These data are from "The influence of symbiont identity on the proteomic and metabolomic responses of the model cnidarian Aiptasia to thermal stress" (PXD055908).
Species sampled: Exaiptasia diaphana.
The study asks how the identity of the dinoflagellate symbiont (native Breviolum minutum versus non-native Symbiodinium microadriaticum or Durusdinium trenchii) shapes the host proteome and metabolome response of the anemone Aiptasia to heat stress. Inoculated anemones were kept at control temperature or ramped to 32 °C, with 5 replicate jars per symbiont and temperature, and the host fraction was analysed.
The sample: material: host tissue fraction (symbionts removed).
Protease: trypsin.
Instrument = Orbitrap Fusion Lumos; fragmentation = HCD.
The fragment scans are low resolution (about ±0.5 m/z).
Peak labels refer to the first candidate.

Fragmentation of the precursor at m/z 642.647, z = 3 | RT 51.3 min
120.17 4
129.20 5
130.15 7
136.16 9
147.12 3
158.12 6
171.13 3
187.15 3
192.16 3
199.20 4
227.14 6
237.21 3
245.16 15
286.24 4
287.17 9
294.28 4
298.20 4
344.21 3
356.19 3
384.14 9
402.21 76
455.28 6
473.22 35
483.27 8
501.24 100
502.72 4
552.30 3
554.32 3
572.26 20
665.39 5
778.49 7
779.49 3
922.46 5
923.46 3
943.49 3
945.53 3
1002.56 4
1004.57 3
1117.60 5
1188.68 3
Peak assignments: 147.12 y(1); 294.28 y(2); 552.30 y(4); 665.39 y(5); 778.49 y(6); 1004.57 y(8); 502.72 y(8)^2+; 483.27 b(4); 922.46 b(8); 129.20 y(1)-H2O; 130.15 y(1)-NH3; 1002.56 b(9)-NH3; 501.24 b(9)-H2O^2+; 237.21 a(2); 384.14 a(3); 455.28 a(4); 120.17 Imm-F; 136.16 Imm-Y; 779.49 y(6) iso1; 923.46 b(8) iso1
First choice: YTFAHTSNPELLEEFK
Assignment confidence: strong, 90%
PTMs: none
Formula: C89H128N20O28
Intensity explained: 48%
Bond coverage: 7 of 15
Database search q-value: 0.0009
Source protein: Protein disulfide-isomerase (A0A913YKW8)
Taxon: Exaiptasia diaphana